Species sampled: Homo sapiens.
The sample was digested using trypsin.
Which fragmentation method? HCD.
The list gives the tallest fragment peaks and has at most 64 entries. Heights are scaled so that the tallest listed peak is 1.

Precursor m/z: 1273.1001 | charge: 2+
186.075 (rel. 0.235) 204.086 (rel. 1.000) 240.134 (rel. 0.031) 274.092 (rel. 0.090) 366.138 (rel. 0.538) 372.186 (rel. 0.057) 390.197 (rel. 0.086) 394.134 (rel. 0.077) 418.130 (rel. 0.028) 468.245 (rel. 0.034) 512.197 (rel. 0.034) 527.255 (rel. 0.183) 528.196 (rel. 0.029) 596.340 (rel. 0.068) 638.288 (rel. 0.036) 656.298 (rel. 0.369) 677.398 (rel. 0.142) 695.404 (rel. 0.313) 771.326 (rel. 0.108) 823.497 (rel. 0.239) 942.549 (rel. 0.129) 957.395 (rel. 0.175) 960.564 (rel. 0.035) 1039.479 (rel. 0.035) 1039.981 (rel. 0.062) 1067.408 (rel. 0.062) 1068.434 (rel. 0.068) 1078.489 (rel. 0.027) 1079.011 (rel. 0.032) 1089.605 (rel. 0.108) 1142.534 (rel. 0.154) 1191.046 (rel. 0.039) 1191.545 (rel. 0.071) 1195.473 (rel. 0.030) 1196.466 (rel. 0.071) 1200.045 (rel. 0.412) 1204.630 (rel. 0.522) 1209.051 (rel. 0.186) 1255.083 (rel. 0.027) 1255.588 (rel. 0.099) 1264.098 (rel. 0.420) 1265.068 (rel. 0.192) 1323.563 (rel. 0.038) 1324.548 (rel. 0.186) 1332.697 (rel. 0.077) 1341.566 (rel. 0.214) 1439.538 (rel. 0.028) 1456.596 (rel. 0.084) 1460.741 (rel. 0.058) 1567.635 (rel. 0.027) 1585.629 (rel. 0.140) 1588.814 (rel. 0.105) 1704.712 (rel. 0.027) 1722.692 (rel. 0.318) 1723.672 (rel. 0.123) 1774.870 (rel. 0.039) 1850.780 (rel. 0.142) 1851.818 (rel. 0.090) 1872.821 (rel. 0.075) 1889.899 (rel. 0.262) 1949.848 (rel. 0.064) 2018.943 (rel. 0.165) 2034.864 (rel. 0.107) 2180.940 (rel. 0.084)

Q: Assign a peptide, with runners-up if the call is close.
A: [-17.0265]-QKVEKVKHEDQQQGEDEHQDK
Match probability: 99%
Could also be: none found

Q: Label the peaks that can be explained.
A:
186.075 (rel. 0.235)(unknown) 204.086 (rel. 1.000)(unknown) 240.134 (rel. 0.031)(b(2)) 274.092 (rel. 0.090)(unknown) 366.138 (rel. 0.538)(unknown) 372.186 (rel. 0.057)(y(3)-H2O) 390.197 (rel. 0.086)(y(3)) 394.134 (rel. 0.077)(unknown) 418.130 (rel. 0.028)(unknown) 468.245 (rel. 0.034)(b(4)) 512.197 (rel. 0.034)(unknown) 527.255 (rel. 0.183)(y(4)) 528.196 (rel. 0.029)(unknown) 596.340 (rel. 0.068)(b(5)) 638.288 (rel. 0.036)(y(5)-H2O) 656.298 (rel. 0.369)(y(5)) 677.398 (rel. 0.142)(b(6)-H2O) 695.404 (rel. 0.313)(b(6)) 771.326 (rel. 0.108)(y(6)) 823.497 (rel. 0.239)(b(7)) 942.549 (rel. 0.129)(b(8)-H2O) 957.395 (rel. 0.175)(y(8)) 960.564 (rel. 0.035)(b(8)) 1039.479 (rel. 0.035)(y(17)^2) 1039.981 (rel. 0.062)(y(17)^2 13C) 1067.408 (rel. 0.062)(unknown) 1068.434 (rel. 0.068)(y(9)-NH3) 1078.489 (rel. 0.027)(b(18)^2) 1079.011 (rel. 0.032)(unknown) 1089.605 (rel. 0.108)(b(9)) 1142.534 (rel. 0.154)(b(19)^2) 1191.046 (rel. 0.039)(b(20)-H2O^2) 1191.545 (rel. 0.071)(b(20)-NH3^2) 1195.473 (rel. 0.030)(unknown) 1196.466 (rel. 0.071)(y(10)-NH3) 1200.045 (rel. 0.412)(b(20)^2) 1204.630 (rel. 0.522)(b(10)) 1209.051 (rel. 0.186)(unknown) 1255.083 (rel. 0.027)(unknown) 1255.588 (rel. 0.099)(unknown) 1264.098 (rel. 0.420)(prec-H2O^2) 1265.068 (rel. 0.192)(unknown) 1323.563 (rel. 0.038)(y(11)-H2O) 1324.548 (rel. 0.186)(y(11)-NH3) 1332.697 (rel. 0.077)(b(11)) 1341.566 (rel. 0.214)(y(11)) 1439.538 (rel. 0.028)(unknown) 1456.596 (rel. 0.084)(y(12)) 1460.741 (rel. 0.058)(b(12)) 1567.635 (rel. 0.027)(y(13)-H2O) 1585.629 (rel. 0.140)(y(13)) 1588.814 (rel. 0.105)(b(13)) 1704.712 (rel. 0.027)(unknown) 1722.692 (rel. 0.318)(y(14)) 1723.672 (rel. 0.123)(unknown) 1774.870 (rel. 0.039)(b(15)) 1850.780 (rel. 0.142)(y(15)) 1851.818 (rel. 0.090)(unknown) 1872.821 (rel. 0.075)(unknown) 1889.899 (rel. 0.262)(b(16)) 1949.848 (rel. 0.064)(y(16)) 2018.943 (rel. 0.165)(b(17)) 2034.864 (rel. 0.107)(unknown) 2180.940 (rel. 0.084)(unknown)

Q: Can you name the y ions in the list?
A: y3, y4, y5, y6, y8, y11, y12, y13, y14, y15, y16 and y17.

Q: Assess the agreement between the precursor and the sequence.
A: The calculated m/z comes out at 1273.0993, for an error of +0.6 ppm.

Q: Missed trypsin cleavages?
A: Missed cleavages: 3; C-terminal to K2, K5 and K7.

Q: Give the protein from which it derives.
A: Beta-casein (CSN2, P05814), residues 34 to 54.